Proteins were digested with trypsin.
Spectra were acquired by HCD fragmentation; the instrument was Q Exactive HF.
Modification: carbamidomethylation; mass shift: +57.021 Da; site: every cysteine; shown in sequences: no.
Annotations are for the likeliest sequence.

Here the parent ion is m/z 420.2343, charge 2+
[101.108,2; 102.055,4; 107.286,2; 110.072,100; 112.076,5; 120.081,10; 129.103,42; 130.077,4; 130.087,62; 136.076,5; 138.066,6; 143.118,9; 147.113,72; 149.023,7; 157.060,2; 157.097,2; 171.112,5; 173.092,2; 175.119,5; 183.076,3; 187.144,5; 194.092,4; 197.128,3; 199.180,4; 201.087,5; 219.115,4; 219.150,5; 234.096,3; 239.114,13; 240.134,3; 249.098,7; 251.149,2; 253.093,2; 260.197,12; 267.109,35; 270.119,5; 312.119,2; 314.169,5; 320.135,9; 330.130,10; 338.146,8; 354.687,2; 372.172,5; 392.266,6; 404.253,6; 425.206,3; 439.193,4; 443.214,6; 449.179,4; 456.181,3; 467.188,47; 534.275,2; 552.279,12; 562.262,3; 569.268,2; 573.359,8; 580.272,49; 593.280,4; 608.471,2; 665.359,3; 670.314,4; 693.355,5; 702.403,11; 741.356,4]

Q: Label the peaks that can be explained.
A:
y(1)	147.11
y(2)	260.20
y(5)	573.36
y(6)	702.40
b(2)	267.11
b(3)	338.15
b(4)	467.19
b(4)++	234.10
b(5)	580.27
b(6)	693.36
y(1)-H2O	129.10
y(1)-NH3	130.09
b(2)-H2O	249.10
b(3)-H2O	320.14
b(4)-H2O	449.18
b(5)-H2O	562.26
a(2)	239.11
a(4)	439.19
a(5)	552.28
a(6)	665.36
internal EA-CO	173.09
internal EA-H2O	183.08
internal EA	201.09
internal EAE-H2O	312.12
internal AEL	314.17
internal EAE	330.13
internal EAEL	443.21
immonium K	101.11
immonium E	102.06
immonium H	110.07

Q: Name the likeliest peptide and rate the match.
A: HEAELIK
Confidence in the match: 99%
Also possible: -

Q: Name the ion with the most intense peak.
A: The identity of the m/z 110.072 peak is immonium H: the immonium ion of histidine.

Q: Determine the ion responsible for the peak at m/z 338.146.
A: m/z 338.146 represents b(3), namely the first 3 residues (HEA), charge 1+.

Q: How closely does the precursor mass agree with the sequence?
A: The theoretical m/z is 420.2347, which gives an error of -1.0 ppm.